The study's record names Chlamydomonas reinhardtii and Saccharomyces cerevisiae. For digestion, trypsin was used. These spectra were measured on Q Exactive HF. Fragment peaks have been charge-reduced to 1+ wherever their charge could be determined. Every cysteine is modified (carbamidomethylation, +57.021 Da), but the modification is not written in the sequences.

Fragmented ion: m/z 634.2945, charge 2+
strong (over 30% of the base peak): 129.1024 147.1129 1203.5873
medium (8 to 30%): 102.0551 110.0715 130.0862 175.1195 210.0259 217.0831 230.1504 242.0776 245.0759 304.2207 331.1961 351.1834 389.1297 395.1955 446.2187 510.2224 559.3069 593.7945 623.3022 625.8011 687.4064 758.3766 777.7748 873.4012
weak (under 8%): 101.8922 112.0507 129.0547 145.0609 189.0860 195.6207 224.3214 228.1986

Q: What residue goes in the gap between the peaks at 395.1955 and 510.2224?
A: The residue matching the gap of 115.0269 is aspartate (D), residue mass 115.0269.

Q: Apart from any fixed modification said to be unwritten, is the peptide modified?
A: Yes, oxidation on M10.

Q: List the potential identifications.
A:
#1 GSDEQKIDTM[Oxidation]K (firm, 99%)

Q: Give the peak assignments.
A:
147.11,y(1)+
395.20,y(3)+
510.22,y(4)+
623.30,y(5)+
145.06,b(2)+
389.13,b(4)+
873.40,b(8)+
129.10,y(1)-H2O+
130.09,y(1)-NH3+
230.15,y(2)-CH4SO+
331.20,y(3)-CH4SO+
559.31,y(5)-CH4SO+
687.41,y(6)-CH4SO+
242.08,b(3)-H2O+
102.06,E immonium

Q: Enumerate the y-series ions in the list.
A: y1, y3, y4 and y5.

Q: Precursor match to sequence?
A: The m/z calculates to 634.2954, so the error is -1.4 ppm.

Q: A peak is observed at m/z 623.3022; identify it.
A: The peak at m/z 623.3022 comes from y(5)+, that is, the last 5 residues (IDTMK), charge 1+.

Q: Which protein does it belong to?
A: Coatomer subunit beta (SEC26, P41810, Saccharomyces cerevisiae), residues 35 to 45.